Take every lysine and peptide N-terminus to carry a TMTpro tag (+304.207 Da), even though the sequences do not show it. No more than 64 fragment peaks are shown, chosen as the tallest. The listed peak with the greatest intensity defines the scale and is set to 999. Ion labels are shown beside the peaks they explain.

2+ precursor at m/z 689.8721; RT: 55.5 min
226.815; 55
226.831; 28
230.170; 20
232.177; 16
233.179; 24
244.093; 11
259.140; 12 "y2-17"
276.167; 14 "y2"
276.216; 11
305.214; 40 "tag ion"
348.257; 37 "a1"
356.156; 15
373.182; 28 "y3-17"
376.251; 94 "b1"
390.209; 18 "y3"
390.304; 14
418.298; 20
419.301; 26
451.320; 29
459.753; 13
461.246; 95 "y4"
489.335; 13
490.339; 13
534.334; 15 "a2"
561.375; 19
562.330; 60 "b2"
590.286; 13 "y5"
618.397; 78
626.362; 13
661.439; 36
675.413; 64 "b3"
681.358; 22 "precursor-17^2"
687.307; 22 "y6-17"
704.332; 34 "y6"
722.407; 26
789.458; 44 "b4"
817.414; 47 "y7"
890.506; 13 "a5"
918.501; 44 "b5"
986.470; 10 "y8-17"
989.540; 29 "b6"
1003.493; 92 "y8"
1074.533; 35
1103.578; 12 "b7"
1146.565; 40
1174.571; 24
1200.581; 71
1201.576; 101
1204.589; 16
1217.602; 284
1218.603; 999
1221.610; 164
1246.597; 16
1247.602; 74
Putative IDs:
- AWLNEANTR (99%)
Molecular formula: C54[13C]7H96N16[15N]2O18 | Error: -2.1 ppm | Explained intensity: 27% | Bond coverage: 7 of 8 | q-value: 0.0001 | Source protein: Probable outer membrane protein (ompA, Q6MK00) | Protein positions: 96-104 | Species: Bdellovibrio bacteriovorus | Neutral mass: 1377.730 Da | Stretches of unproven order: T8-R9

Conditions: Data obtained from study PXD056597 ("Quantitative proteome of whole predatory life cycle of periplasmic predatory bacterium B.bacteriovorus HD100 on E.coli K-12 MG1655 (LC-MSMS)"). Sample from Bdellovibrio bacteriovorus HD100. Recorded for this sample: strain: HD100 and K-12 MG1655; material: cell pellet; genotype: wild type; medium: Ca/HEPES buffer. Enzyme: trypsin. Run on Orbitrap Fusion Lumos.